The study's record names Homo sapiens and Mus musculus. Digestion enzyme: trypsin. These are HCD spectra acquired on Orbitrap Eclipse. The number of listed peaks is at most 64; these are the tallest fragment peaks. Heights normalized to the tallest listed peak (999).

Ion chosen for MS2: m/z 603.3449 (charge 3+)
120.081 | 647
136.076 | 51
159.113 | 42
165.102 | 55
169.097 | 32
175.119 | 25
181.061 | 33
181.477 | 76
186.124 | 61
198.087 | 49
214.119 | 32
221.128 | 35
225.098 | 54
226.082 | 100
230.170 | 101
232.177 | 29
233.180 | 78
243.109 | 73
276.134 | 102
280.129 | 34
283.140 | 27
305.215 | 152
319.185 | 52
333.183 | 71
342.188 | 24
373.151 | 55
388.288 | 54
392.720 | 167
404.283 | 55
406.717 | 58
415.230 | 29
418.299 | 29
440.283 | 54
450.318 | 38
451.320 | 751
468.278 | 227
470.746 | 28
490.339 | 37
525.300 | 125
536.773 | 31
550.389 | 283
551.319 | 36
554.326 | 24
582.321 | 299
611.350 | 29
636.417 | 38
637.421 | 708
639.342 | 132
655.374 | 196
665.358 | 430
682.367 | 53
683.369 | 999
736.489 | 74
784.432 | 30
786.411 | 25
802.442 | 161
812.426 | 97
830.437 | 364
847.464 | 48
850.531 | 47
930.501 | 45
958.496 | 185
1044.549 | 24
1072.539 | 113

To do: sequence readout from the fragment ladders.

The neutral mass of the precursor (m/z 603.3449, 3+) is 1807.013 Da.

y series read C-terminus first; origin at water plus a proton (19.018):
y1 451.320: +432.302 = K(+304.21)
y2 550.389: +99.069 = V
y3 637.421: +87.032 = S
y4 736.489: +99.068 = V
y5 850.531: +114.042 = N
Final y -> MH+: 957.49 = a gap, left open

Reading from the N-terminal end, the b series starts at a proton (1.007):
b1 468.278: +467.271 = Y with the terminal +304.21
b2 525.300: +57.022 = G
b3 582.321: +57.021 = G
b4 683.369: +101.048 = T
b5 830.437: +147.068 = F
b6 958.496: +128.059 = Q
b7 1072.539: +114.043 = N

matched_peptide = (tmtpro)-YGGTFQNVSVK(tmtpro); calculated_mass = 1807.013 Da.

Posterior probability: 99%
Explained peaks: {"451.320": "y1", "550.389": "y2", "637.421": "y3", "736.489": "y4", "850.531": "y5", "468.278": "b1", "525.300": "b2", "582.321": "b3", "683.369": "b4", "830.437": "b5", "958.496": "b6", "1072.539": "b7", "665.358": "b4-H2O", "812.426": "b5-H2O", "440.283": "a1", "554.326": "a3", "655.374": "a4", "802.442": "a5", "930.501": "a6", "1044.549": "a7", "186.124": "int. NV-CO", "214.119": "int. NV", "243.109": "int. QN", "276.134": "int. FQ", "120.081": "F immonium", "136.076": "Y immonium", "305.215": "whole tag"}